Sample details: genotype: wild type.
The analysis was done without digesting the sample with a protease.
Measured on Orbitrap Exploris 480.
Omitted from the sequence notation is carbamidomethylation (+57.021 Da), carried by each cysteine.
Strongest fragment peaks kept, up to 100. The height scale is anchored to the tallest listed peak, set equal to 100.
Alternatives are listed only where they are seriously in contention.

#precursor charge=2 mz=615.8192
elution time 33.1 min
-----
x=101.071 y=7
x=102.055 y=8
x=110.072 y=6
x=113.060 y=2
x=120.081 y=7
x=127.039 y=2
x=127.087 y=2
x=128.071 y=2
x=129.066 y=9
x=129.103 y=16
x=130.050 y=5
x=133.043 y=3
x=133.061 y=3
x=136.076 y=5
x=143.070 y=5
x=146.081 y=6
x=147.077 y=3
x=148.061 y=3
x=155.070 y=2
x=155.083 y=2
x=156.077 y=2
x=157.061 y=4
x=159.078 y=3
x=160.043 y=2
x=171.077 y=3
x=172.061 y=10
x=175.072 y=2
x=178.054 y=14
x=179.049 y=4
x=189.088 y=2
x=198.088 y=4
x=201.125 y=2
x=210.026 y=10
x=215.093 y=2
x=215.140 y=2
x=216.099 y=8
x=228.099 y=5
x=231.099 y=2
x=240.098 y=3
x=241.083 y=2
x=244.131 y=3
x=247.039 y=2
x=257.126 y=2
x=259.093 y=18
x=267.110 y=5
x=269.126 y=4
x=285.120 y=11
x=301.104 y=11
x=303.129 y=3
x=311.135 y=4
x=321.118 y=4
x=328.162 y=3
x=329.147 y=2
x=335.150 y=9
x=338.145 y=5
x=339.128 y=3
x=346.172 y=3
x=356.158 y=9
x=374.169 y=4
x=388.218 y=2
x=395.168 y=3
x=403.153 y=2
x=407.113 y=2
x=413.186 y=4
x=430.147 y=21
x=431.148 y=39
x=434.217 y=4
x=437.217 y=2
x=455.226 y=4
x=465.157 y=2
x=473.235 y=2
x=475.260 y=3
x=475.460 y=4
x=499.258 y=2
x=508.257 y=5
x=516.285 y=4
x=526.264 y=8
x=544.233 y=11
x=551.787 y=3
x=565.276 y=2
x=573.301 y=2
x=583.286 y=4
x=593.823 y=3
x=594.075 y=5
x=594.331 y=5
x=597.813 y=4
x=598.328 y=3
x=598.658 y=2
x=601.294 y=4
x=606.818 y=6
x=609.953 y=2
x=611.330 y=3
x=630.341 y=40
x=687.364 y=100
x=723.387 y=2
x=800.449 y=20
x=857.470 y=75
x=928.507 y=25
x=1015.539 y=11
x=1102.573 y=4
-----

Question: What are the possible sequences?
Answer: GASSAGLGPVVRC
Probability correct: 0.99
Lower-ranked matches: n/a

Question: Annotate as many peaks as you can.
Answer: 179.05 y1 | 335.15 y2 | 434.22 y3 | 630.34 y5 | 687.36 y6 | 800.45 y7 | 857.47 y8 | 928.51 y9 | 1015.54 y10 | 1102.57 y11 | 551.79 y11 2+ | 129.07 b2 | 216.10 b3 | 303.13 b4 | 374.17 b5 | 601.29 b8 | 198.09 b3-H2O | 285.12 b4-H2O | 356.16 b5-H2O | 526.26 b7-H2O | 583.29 b8-H2O | 101.07 a2 | 346.17 a5 | 573.30 a8 | 606.82 precursor-H2O 2+ | 127.09 int GP-CO | 147.08 int SS-CO | 155.08 int GP | 157.06 int SS-H2O | 159.08 int AS | 175.07 int SS | 133.04 immonium C(cam)

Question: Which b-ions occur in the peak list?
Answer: b2, b3, b4, b5 and b8.

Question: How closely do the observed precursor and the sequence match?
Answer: Error +4.2 ppm vs. calculated m/z 615.8166.

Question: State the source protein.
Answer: Insulin-like growth factor-binding protein 3 (IGFBP3, P17936), residues 28 to 40.